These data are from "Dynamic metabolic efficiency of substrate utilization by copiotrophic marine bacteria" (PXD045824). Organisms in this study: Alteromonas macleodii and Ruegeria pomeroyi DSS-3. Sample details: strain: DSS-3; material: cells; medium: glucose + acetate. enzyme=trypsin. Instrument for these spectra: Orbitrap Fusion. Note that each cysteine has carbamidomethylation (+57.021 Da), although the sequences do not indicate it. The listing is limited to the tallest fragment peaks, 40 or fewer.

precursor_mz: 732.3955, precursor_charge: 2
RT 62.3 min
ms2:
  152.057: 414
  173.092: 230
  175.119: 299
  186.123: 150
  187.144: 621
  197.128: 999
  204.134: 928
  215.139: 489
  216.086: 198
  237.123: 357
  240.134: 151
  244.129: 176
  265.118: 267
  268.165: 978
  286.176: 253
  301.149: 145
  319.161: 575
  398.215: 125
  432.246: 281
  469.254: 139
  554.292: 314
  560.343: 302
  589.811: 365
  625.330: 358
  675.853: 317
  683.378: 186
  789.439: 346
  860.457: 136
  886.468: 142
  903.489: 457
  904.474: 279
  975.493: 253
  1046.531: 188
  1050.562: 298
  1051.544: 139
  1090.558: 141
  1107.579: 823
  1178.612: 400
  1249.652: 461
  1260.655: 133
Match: LTAAGFNTQKIDGK
ID confidence: 99%
Elemental formula: C64H106N18O21
Explained intensity: 77%
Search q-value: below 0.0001
Taxon: Ruegeria pomeroyi
Measured neutral mass: 1462.776 Da
Explained peaks: b2-H2O+ = 197.128 | b3-H2O+ = 268.165 | y2+ = 204.134 | y10+ = 1107.579 | a2+ = 187.144 | y3+ = 319.161 | b2+ = 215.139 | y12+ = 1249.652 | y8+ = 903.489 | y11+ = 1178.612 | y11++ = 589.811 | y12++ = 625.330 | y7+ = 789.439 | y13++ = 675.853 | y10++ = 554.292 | y5+ = 560.343 | y9+ = 1050.562 | y4+ = 432.246 | b3+ = 286.176 | int TA = 173.092 | int TAA = 244.129 | y2-H2O+ = 186.123 | y3-H2O+ = 301.149 | y8-NH3+ = 886.468 | y10-NH3+ = 1090.558 | b12+ = 1260.655